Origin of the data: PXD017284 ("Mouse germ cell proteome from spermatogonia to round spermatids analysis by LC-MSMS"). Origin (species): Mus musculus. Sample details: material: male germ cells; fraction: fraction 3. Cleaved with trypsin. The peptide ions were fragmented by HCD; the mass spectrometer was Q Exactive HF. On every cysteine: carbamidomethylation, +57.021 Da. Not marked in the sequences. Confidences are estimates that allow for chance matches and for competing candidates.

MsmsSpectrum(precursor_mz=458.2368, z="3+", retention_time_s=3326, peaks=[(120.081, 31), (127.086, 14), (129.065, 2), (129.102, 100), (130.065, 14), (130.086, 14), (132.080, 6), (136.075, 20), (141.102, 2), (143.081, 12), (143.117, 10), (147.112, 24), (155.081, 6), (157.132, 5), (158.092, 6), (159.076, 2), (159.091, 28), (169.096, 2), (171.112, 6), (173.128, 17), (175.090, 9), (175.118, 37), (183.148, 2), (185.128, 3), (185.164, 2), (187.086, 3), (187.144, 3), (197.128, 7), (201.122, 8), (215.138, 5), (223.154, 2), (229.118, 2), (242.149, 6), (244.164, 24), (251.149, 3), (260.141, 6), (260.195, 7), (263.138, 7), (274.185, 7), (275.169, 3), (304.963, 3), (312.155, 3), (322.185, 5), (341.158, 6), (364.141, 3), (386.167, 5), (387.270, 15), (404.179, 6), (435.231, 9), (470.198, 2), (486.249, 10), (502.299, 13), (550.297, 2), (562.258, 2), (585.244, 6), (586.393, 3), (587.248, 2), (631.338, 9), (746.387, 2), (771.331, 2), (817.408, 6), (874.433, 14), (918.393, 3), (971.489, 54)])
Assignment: AAMKPGWEDLVR (confidence 99%)
Mods: none
Error: -6.1 ppm
Organism: Mus musculus
Neutral mass: 1371.689 Da
Stretches of unproven order: none
Annotation: {"175.118": "y1", "274.185": "y2", "387.270": "y3", "502.299": "y4", "631.338": "y5", "817.408": "y6", "874.433": "y7", "971.489": "y8", "486.249": "y8(2+)", "550.297": "y9(2+)", "143.081": "b2", "158.092": "y1-NH3", "341.158": "PGW internal", "470.198": "PGWE internal", "159.091": "Imm-W"}